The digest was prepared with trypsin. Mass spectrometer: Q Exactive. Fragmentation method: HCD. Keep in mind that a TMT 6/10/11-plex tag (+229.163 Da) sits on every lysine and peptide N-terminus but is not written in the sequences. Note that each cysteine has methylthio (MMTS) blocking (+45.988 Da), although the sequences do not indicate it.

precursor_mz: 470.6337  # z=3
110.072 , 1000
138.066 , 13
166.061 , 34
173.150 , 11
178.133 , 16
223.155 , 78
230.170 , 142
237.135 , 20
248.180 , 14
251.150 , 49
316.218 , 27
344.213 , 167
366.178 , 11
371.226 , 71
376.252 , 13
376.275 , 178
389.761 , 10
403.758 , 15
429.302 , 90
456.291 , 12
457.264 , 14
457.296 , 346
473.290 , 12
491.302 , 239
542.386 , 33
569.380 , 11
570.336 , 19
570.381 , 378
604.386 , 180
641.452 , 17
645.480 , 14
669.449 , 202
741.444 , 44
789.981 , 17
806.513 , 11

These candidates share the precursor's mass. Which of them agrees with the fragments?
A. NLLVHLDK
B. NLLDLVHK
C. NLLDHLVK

NLLVHLDK, option A.

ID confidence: 0.99
What each peak is: 110.072 = H immonium; 223.155 = int HL-28; 230.170 = cleaved tag; 237.135 = int VH; 251.150 = int HL; 316.218 = a1; 344.213 = b1; 366.178 = int HLD; 371.226 = y4(2+); 376.275 = y1; 403.758 = b5(2+); 429.302 = a2; 457.296 = b2; 473.290 = y2-18; 491.302 = y2; 542.386 = a3; 570.381 = b3; 604.386 = y3; 641.452 = a4; 669.449 = b4; 741.444 = y4; 806.513 = b5